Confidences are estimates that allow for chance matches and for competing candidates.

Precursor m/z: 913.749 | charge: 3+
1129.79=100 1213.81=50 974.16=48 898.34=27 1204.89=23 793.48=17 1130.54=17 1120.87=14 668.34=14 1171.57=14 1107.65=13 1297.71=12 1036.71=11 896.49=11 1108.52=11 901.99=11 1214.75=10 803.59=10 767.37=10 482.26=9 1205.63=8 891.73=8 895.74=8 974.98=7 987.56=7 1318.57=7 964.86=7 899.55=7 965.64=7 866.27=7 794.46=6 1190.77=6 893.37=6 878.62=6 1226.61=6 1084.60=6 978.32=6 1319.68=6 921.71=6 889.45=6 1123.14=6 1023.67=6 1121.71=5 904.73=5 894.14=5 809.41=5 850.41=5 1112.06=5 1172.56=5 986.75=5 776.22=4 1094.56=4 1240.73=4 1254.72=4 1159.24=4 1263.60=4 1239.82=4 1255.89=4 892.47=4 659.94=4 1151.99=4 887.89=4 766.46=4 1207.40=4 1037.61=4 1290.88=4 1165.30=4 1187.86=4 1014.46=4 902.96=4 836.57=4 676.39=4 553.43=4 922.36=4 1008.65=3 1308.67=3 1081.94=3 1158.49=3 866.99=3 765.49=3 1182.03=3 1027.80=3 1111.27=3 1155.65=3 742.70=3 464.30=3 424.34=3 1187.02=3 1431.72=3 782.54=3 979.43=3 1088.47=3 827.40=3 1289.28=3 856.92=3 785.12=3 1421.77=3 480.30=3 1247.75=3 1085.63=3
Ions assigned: y3 +YNK (424.34), y5 +DE (668.34), y6 +V (767.37), y7 +M (898.34), y8 +W (1084.60), y9 +S (1171.57), y10 +M[+15.9949] (1318.57), y11 +I (1431.72), y16²⁺ (974.16), y19²⁺ +PDV (1129.79), y21²⁺ +PA (1213.81), b5 (482.26), b8 +PDV (793.48), b13 (1308.67), b14 +I (1421.77), b19²⁺ (1036.71), b5-H2O (464.30), b7-H2O (676.39), b9-H2O (889.45), b8+i (794.46), y8+i (1085.63), y9+i (1172.56), y10+i (1319.68)
Best match: VDVPAPDVNTN[+0.9840]GQIM[+15.9949]SWMVDEYNK, probability 0.80; or VDVPAPDVNTNGQ[+0.9840]IM[+15.9949]SWMVDEYNK, probability 0.10
The fragments leave the site open.
Observed mass: 2738.225 Da

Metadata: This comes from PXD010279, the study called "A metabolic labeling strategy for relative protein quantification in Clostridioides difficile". The material is from Clostridioides difficile 630. Cytosolic protein from sonicated cells, 14N sample mixed 1:1 with 15N heavy standard, SDS-PAGE with 10 gel slices, in-gel trypsin digestion, iRT peptides; nanoLC C18 80 min gradient, LTQ Orbitrap Velos Pro, top-20 DDA. The peptides result from digestion with trypsin. Fragmentation: CID; instrument: LTQ Orbitrap Velos. Fragment masses are of low resolution, good to about 0.5 m/z.